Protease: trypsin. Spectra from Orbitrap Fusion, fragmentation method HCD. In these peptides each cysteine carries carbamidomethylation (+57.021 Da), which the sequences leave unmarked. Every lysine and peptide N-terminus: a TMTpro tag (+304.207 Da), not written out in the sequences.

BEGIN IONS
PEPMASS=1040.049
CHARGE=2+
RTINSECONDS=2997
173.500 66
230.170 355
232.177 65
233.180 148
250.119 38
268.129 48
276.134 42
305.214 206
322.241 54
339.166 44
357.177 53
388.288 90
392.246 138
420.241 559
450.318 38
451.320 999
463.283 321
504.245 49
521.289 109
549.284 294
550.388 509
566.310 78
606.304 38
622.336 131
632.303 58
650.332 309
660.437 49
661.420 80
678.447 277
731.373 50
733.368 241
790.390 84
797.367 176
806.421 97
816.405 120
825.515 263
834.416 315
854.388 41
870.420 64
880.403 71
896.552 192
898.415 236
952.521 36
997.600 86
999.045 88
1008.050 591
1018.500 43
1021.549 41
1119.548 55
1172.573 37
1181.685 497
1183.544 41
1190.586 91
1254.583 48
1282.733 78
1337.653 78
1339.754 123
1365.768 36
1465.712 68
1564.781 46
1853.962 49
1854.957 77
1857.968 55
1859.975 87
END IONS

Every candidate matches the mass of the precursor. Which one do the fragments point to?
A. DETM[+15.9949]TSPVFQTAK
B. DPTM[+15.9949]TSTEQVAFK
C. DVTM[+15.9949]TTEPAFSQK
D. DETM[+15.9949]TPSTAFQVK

D, which is DETM[+15.9949]TPSTAFQVK. Matched b and y ions: 9 for A, 5 for B, 2 for C and 15 for D.

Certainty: confident
Matched peaks: y1 451.320, prec-CH4SO^2+ 1008.050, b1 420.241, y2 550.388, y8 1181.685, b5-CH4SO 834.416, b3 650.332, b2 549.284, y3 678.447, y4 825.515, b4-CH4SO 733.368, b5 898.415, whole tag 305.214, y5 896.552, b4 797.367, a1 392.246, a3 622.336, a2 521.289, b9-CH4SO 1190.586, y6 997.600, y3-NH3 661.420, y9 1282.733, b10-CH4SO 1337.653, b5-H2O 880.403, b11-CH4SO 1465.712, a5 870.420, internal PSTAFQ 632.303, b8-CH4SO 1119.548, internal PSTA 357.177, internal PSTAF 504.245, y3-H2O 660.437, b9 1254.583, b12-CH4SO 1564.781, b7-CH4SO 1018.500, internal FQ 276.134, b8 1183.544, y10-CH4SO 1365.768